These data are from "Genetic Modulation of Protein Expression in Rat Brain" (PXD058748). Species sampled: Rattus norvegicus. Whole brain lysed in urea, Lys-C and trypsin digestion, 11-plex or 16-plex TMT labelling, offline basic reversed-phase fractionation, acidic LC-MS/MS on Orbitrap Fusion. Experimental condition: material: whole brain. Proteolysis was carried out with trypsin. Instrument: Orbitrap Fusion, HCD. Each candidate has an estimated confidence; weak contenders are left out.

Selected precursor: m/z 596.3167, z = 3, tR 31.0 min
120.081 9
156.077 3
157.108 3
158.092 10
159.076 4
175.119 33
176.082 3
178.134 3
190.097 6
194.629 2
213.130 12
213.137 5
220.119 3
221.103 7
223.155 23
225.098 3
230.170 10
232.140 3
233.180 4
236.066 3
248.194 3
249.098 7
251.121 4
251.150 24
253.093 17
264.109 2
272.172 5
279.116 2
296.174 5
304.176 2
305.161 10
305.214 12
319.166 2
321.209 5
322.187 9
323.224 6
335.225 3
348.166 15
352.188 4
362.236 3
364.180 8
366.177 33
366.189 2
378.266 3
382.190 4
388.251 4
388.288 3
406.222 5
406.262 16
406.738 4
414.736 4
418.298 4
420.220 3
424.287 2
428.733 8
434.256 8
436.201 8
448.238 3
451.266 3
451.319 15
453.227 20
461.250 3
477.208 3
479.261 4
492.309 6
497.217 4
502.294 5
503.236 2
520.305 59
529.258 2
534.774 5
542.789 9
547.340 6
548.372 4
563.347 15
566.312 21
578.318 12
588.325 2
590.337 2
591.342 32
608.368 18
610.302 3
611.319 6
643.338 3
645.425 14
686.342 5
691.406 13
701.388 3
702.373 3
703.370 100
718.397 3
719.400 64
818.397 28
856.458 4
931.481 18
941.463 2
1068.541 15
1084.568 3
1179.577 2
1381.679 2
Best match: [TMTpro]-TNAQHLDHIMFR
Posterior probability: 0.99
Mods: a TMTpro tag on the N-terminus
Chemical formula: C72[13C]7H124N22[15N]2O21S
Mass error: +0.8 ppm
From protein: Phosphoacetylglucosamine mutase (Pgm3, A6I1U8)
Location: 30-41
Organism: Rattus norvegicus
Measured neutral mass: 1785.928 Da
Residues whose order the peaks leave open: none
Matched peaks:
175.119	y1
322.187	y2
453.227	y3
566.312	y4
703.370	y5
352.188	y5^2
818.397	y6
931.481	y7
1068.541	y8
534.774	y8^2
1381.679	y11
406.262	b1
520.305	b2
591.342	b3
719.400	b4
856.458	b5
428.733	b5^2
1084.568	b7
542.789	b7^2
611.319	b8^2
157.108	y1-H2O
158.092	y1-NH3
304.176	y2-H2O
305.161	y2-NH3
436.201	y3-NH3
686.342	y5-NH3
1179.577	y9-NH3
502.294	b2-H2O
701.388	b4-H2O
702.373	b4-NH3
420.220	b5-NH3^2
378.266	a1
492.309	a2
563.347	a3
691.406	a4
223.155	int HL-CO
225.098	int DH-CO
251.121	int MF-CO
251.150	int HL
253.093	int DH
279.116	int MF
366.177	int HLD
382.190	int HIM
479.261	int LDHI
497.217	int DHIM
503.236	int HLDH
529.258	int HIMF
120.081	immonium F
305.214	intact tag